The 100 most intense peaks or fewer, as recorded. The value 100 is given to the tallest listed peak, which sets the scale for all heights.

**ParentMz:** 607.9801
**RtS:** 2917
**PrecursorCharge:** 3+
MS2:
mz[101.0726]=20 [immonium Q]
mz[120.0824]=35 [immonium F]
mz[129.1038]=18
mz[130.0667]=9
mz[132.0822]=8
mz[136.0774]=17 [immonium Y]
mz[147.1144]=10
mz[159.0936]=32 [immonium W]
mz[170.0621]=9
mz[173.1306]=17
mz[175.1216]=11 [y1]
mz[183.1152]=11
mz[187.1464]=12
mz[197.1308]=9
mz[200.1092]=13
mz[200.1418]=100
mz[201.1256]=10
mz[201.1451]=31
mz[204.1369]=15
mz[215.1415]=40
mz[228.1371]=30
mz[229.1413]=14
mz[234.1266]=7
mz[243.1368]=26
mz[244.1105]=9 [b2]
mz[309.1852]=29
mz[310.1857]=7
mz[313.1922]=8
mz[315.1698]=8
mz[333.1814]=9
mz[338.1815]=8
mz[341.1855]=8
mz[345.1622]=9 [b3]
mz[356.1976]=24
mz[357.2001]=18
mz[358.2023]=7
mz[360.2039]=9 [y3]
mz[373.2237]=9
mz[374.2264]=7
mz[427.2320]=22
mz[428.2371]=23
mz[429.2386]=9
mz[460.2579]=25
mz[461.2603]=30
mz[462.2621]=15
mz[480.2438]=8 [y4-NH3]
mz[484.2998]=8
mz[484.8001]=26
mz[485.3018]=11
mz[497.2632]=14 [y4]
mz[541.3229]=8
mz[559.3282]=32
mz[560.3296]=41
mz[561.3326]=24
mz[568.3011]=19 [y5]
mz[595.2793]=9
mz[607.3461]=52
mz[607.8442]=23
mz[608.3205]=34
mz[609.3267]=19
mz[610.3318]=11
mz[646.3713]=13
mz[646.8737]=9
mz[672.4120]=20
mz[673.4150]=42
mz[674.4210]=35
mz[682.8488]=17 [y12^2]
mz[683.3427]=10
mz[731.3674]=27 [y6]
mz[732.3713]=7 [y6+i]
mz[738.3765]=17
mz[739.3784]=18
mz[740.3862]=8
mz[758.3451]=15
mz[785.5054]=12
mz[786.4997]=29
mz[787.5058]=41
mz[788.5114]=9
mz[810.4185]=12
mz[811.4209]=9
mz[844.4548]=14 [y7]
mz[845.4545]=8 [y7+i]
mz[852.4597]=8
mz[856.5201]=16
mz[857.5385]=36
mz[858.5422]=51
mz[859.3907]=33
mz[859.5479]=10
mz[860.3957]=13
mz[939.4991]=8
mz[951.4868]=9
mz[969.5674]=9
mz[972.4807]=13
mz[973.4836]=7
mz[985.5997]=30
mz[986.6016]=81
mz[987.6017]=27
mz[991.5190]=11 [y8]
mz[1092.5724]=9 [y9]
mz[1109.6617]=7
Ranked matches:
  WGTISGQTFLYAHANR (99%)
Calculated mass: 1820.8958 Da
Mass error: +12.4 ppm
Intensity explained: 15%
Backbone bonds with an ion: 11 of 15
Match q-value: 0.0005
Neutral mass: 1820.918 Da

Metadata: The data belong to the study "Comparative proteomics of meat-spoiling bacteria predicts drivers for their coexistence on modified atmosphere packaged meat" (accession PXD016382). Protease used: trypsin. Spectra from Q Exactive HF-X, fragmentation method HCD.